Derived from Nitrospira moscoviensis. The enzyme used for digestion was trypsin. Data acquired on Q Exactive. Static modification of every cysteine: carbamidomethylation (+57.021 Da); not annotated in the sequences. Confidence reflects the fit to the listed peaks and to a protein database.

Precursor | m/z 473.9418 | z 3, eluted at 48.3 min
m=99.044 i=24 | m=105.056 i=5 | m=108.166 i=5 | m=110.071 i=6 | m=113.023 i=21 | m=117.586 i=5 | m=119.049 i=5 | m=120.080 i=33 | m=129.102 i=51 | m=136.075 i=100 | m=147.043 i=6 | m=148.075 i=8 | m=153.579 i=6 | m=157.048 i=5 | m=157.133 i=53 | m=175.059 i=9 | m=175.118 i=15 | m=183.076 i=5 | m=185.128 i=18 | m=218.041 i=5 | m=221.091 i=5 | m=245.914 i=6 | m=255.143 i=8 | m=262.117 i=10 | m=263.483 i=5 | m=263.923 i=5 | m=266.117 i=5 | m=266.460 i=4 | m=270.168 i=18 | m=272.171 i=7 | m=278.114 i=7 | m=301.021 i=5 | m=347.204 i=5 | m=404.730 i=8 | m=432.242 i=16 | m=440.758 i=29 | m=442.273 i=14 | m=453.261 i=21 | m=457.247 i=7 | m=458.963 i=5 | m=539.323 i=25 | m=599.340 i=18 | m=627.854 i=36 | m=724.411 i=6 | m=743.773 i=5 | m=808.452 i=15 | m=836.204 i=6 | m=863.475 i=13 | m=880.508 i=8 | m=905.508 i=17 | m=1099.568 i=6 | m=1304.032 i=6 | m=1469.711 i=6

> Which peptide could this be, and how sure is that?
  ALAMKPPTAPGLPR, 99%

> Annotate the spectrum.
175.118 y1, 272.171 y2, 442.273 y4, 539.323 y5, 270.168 y5++, 808.452 y8, 404.730 y8++, 905.508 y9, 453.261 y9++, 185.128 b2, 255.143 y2-NH3, 347.204 y7-H2O++, 863.475 b9-H2O, 432.242 b9-H2O++, 157.133 a2

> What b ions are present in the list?
b2.

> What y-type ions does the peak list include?
y1, y2, y4, y5, y8 and y9.